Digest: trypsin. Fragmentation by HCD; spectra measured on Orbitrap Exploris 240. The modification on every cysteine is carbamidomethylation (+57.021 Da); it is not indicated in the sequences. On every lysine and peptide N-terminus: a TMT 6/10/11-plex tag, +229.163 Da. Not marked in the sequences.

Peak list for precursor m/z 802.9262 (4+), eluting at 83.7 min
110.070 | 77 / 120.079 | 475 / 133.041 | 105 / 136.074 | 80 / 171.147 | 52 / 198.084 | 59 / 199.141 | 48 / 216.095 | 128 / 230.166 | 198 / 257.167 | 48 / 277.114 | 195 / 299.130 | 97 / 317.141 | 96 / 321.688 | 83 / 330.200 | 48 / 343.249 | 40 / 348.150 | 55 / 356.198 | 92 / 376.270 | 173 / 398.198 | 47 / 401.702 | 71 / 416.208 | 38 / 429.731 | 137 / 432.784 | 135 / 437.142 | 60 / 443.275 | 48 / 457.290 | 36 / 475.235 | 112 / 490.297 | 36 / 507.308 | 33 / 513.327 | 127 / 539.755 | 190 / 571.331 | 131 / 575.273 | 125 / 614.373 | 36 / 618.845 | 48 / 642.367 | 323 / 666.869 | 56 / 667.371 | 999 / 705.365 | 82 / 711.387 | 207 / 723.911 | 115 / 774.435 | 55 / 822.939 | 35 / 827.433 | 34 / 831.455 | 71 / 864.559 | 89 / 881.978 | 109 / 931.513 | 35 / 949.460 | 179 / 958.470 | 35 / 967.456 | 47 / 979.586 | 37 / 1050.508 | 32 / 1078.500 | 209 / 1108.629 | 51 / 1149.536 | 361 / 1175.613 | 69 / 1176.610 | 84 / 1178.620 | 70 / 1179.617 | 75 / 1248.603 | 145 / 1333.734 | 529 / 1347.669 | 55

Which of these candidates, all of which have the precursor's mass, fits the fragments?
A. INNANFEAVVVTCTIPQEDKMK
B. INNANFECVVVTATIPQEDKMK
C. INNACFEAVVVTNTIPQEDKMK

Best fit: C

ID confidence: 0.99
Identified fragments: 120.079 imm(F); 133.041 imm(C(cam)); 171.147 internal VV-CO; 198.084 internal TN-H2O; 199.141 internal VV; 216.095 internal TN; 230.166 intact tag; 277.114 internal FE; 299.130 internal TNT-H2O; 317.141 internal TNT; 343.249 b1; 348.150 internal FEA; 376.270 y1; 416.208 internal VTNT; 432.784 y3 2+; 437.142 internal CFE; 457.290 b2; 490.297 y4 2+; 507.308 y2; 571.331 b3; 614.373 a4; 618.845 y6 2+; 642.367 b4; 667.371 y7 2+; 723.911 y8 2+; 774.435 y9 2+; 822.939 y10-NH3 2+; 827.433 internal PQEDK; 831.455 y10 2+; 864.559 y3; 881.978 y11 2+; 931.513 y12 2+; 949.460 b6; 958.470 internal PQEDKM; 979.586 y4; 1050.508 a7; 1078.500 b7; 1108.629 y5; 1149.536 b8; 1248.603 b9; 1333.734 y7; 1347.669 b10